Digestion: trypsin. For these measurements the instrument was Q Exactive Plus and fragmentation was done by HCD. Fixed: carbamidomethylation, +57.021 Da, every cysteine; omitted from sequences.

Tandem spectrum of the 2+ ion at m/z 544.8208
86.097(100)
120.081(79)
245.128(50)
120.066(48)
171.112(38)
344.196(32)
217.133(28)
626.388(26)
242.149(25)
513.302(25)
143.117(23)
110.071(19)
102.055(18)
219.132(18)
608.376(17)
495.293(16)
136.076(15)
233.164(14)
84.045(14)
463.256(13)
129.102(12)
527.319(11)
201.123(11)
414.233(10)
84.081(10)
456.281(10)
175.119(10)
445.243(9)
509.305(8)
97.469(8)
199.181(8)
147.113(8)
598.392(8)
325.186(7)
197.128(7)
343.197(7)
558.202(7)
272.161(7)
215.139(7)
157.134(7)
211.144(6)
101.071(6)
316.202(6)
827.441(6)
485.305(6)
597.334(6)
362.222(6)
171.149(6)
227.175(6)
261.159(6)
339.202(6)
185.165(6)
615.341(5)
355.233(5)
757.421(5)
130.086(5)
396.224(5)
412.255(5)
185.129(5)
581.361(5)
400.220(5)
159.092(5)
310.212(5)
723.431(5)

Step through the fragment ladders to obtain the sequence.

Precursor record: m/z 544.8208 | charge 2+ | neutral mass 1087.627 Da.

From a start of water plus a proton (19.018), the y ions read from the C-terminal end:
y1 120.066: +101.048 = T
y2 219.132: +99.066 = V
y4 463.256: +244.124 = tentatively F + P, or L/I + M, order unknown
Gap from the last y ion to MH+: 625.38 = a gap that this step does not resolve

In the b series, reading runs from the N-terminus and begins at a proton (1.007):
b2 171.112: +170.105 = tentatively A + V, or G + L/I, order unknown
b3 242.149: +71.037 = A
b4 355.233: +113.084 = L/I
b5 456.281: +101.048 = T
b6 513.302: +57.021 = G
b7 626.388: +113.086 = L/I
b8 723.431: +97.043 = P
End of the b ladder to MH+ - H2O: 347.19 = a gap that this step does not resolve

Joining the ladders at b 723.431 and y 219.132: 147.08 = F

From these steps alone: [170.105]ALTGLPFVT. L = Leu or Ile.

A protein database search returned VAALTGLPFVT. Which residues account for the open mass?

170.105: VA, 170.106 by calculation
Peptide mass: 1087.628 Da (calculated).

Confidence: near certain, 99%
Fragment matches:
86.097  imm L/I
102.055  y1-H2O
120.066  y1
120.081  imm F
143.117  a2
157.134  internal AL-CO
171.112  b2
185.129  internal AL
197.128  internal LT-H2O
201.123  y2-H2O
211.144  internal LP
215.139  internal LT
217.133  internal PF-CO
219.132  y2
242.149  b3
245.128  internal PF
272.161  internal LTG
343.197  internal ALTG
344.196  internal PFV
355.233  b4
445.243  y4-H2O
456.281  b5
463.256  y4
485.305  a6
495.293  b6-H2O
513.302  b6
598.392  a7
608.376  b7-H2O
615.341  y6-H2O
626.388  b7
723.431  b8